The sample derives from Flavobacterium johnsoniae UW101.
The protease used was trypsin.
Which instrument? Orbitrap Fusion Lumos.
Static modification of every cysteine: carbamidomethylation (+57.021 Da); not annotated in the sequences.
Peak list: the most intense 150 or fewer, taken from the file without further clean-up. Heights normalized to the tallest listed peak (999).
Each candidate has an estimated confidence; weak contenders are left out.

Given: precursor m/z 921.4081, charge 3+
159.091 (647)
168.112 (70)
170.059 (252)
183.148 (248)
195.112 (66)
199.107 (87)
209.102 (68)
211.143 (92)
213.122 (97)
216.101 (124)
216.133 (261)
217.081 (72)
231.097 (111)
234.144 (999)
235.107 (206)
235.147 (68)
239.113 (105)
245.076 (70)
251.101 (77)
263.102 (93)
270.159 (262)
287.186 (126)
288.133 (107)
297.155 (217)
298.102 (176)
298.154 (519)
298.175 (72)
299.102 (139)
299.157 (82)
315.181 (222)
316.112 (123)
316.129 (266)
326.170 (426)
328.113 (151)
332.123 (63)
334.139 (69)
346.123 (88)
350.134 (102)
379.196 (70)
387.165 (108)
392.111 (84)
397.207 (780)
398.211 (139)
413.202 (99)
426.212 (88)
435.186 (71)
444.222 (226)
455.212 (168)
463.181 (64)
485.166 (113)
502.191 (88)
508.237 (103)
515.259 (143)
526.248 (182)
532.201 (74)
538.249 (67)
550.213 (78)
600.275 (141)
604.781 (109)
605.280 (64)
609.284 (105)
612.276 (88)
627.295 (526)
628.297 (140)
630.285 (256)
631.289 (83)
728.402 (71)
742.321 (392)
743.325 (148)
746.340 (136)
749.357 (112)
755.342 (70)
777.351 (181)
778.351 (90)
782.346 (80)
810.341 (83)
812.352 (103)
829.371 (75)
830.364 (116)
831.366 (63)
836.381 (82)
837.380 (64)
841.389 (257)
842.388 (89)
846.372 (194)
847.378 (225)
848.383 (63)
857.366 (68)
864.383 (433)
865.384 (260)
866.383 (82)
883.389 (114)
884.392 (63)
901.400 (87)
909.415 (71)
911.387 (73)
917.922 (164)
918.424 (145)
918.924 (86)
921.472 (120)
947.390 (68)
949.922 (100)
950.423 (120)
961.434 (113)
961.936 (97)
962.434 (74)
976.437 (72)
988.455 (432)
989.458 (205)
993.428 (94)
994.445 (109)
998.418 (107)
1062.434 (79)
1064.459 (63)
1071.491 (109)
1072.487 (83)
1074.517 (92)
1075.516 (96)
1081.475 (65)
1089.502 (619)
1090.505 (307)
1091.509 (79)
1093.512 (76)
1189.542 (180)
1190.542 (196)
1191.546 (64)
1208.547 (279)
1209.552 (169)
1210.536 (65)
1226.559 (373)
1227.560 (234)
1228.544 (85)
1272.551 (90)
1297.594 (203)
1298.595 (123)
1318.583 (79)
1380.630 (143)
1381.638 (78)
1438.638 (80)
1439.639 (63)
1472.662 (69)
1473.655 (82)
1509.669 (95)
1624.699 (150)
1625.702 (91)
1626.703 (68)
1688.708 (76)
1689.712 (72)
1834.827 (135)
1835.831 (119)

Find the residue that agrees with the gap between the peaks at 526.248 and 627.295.
For a gap of 101.047, the match is threonine (T), with residue mass 101.048.

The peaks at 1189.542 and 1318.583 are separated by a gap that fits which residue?
The gap amounts to 129.041; the matching residue is glutamate (E) at residue mass 129.043.

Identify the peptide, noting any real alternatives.
KWEADFSPIDEM[+15.9949]AHTFVDTEYSK (very high, 99%)

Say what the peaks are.
159.091 is immonium W; 183.148 is internal PI-CO; 199.107 is y3 2+; 209.102 is internal AH; 211.143 is internal PI; 216.133 is y2-H2O; 217.081 is internal DT; 231.097 is internal TE; 234.144 is y2; 235.107 is internal FS; 235.147 is y2 isotope; 239.113 is internal HT; 245.076 is internal DE; 251.101 is internal YS; 263.102 is internal DF; 287.186 is a2; 288.133 is internal WE-CO; 298.102 is internal EAD-H2O; 298.154 is b2-NH3; 298.175 is internal SPI; 299.157 is b2-NH3 isotope; 315.181 is b2; 316.112 is internal EAD; 316.129 is internal WE; 326.170 is internal PID; 328.113 is internal DTE-H2O; 332.123 is internal DFS-H2O; 334.139 is internal ADF; 346.123 is internal DTE; 350.134 is internal DFS; 379.196 is y3-H2O; 387.165 is internal WEA; 392.111 is internal DEM[+15.9949]; 397.207 is y3; 398.211 is y3 isotope; 413.202 is internal SPID; 426.212 is b3-H2O; 444.222 is b3; 455.212 is internal PIDE; 463.181 is internal EADF; 502.191 is internal WEAD; 508.237 is y4-H2O; 515.259 is b4; 526.248 is y4; 604.781 is y10-H2O 2+; 605.280 is y10-H2O 2+ isotope; 609.284 is y5-H2O; 612.276 is b5-H2O; 627.295 is y5; 628.297 is y5 isotope; 630.285 is b5; 631.289 is b5 isotope; 742.321 is y6; 743.325 is y6 isotope; 749.357 is a6; 777.351 is b6; 778.351 is b6 isotope; 841.389 is y7; 842.388 is y7 isotope; 846.372 is b7-H2O; 864.383 is b7; 865.384 is b7 isotope; 866.383 is b7 2nd isotope; 901.400 is y15 2+; 917.922 is y16-CH4SO 2+; 918.424 is y16-CH4SO 2+ isotope; 918.924 is y16-CH4SO 2+ 2nd isotope; 949.922 is y16 2+; 950.423 is y16 2+ isotope; 961.434 is b8; 962.434 is b8 isotope; 988.455 is y8; 989.458 is y8 isotope; 993.428 is y17 2+; 1071.491 is y9-H2O; 1072.487 is y9-H2O isotope; 1074.517 is b9; 1075.516 is b9 isotope; 1089.502 is y9; 1090.505 is y9 isotope; 1091.509 is y9 2nd isotope; 1189.542 is b10; 1190.542 is b10 isotope; 1191.546 is b10 2nd isotope; 1208.547 is y10-H2O; 1209.552 is y10-H2O isotope; 1226.559 is y10; 1227.560 is y10 isotope; 1297.594 is y11; 1298.595 is y11 isotope; 1318.583 is b11; 1380.630 is y12-CH4SO; 1381.638 is y12-CH4SO isotope; 1472.662 is b13-CH4SO; 1473.655 is b13-CH4SO isotope; 1509.669 is y13-CH4SO; 1624.699 is y14-CH4SO; 1625.702 is y14-CH4SO isotope; 1626.703 is y14-CH4SO 2nd isotope; 1688.708 is y14; 1689.712 is y14 isotope; 1834.827 is y16-CH4SO; 1835.831 is y16-CH4SO isotope

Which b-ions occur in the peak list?
b2, b3, b4, b5, b6, b7, b8, b9, b10 and b11.